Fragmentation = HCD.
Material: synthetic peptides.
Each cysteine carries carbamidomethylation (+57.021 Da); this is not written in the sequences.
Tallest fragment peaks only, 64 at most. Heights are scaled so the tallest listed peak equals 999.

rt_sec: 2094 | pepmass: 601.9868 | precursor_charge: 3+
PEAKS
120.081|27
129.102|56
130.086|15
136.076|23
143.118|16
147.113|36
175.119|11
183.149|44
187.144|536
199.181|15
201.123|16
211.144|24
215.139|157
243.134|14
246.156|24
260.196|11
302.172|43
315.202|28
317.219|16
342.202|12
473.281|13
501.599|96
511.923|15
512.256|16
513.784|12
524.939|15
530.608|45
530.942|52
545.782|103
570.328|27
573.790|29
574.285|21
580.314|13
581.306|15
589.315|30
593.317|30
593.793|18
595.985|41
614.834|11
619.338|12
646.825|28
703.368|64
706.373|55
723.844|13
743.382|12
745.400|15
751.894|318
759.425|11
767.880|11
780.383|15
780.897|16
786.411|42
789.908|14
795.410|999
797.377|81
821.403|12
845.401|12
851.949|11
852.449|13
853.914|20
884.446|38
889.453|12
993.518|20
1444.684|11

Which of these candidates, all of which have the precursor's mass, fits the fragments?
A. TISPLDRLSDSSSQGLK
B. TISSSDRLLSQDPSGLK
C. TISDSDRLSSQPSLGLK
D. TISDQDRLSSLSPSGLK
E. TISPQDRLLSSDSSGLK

A: TISPLDRLSDSSSQGLK. Count the b and y ions that match: 14 for A, 8 for B, 8 for C, 8 for D and 10 for E.

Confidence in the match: confident, 99%
What each peak is: 129.102 = y1-H2O, 130.086 = y1-NH3, 147.113 = y1, 183.149 = int PL-CO, 187.144 = a2, 201.123 = int IS, 211.144 = int PL, 215.139 = b2, 260.196 = y2, 302.172 = b3, 317.219 = y3, 501.599 = y14+++, 530.608 = y15+++, 530.942 = y15+++ isotope, 589.315 = y11++, 595.985 = p-H2O+++, 619.338 = y6, 646.825 = y12++, 703.368 = y13++, 706.373 = y7, 743.382 = y14-NH3++, 751.894 = y14++, 786.411 = y15-H2O++, 795.410 = y15++, 821.403 = y8, 851.949 = y16++, 852.449 = y16++ isotope